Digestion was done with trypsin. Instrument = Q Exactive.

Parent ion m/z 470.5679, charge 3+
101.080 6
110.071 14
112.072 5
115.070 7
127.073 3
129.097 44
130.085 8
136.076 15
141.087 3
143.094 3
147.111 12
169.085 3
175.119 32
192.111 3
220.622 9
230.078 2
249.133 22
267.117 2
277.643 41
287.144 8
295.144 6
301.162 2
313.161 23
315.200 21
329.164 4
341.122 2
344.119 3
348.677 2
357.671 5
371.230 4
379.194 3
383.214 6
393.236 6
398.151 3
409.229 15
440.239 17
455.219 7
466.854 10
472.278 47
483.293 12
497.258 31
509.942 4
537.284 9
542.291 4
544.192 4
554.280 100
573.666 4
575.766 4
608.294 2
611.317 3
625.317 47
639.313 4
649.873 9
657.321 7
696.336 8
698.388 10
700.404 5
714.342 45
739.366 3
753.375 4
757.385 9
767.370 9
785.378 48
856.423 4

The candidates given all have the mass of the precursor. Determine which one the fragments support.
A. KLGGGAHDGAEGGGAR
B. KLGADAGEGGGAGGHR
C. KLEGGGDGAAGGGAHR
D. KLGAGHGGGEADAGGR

Result: C, KLEGGGDGAAGGGAHR.

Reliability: 0.99
Labelled peaks: 175.119: y1 | 383.214: y3 | 192.111: y3^2 | 440.239: y4 | 220.622: y4^2 | 497.258: y5 | 249.133: y5^2 | 554.280: y6 | 277.643: y6^2 | 625.317: y7 | 313.161: y7^2 | 348.677: y8^2 | 753.375: y9 | 371.230: b3 | 542.291: b6 | 657.321: b7 | 329.164: b7^2 | 714.342: b8 | 357.671: b8^2 | 785.378: b9 | 856.423: b10 | 608.294: y7-NH3 | 639.313: b7-H2O | 696.336: b8-H2O | 767.370: b9-H2O | 757.385: a9 | 230.078: internal GGD | 110.071: imm(H)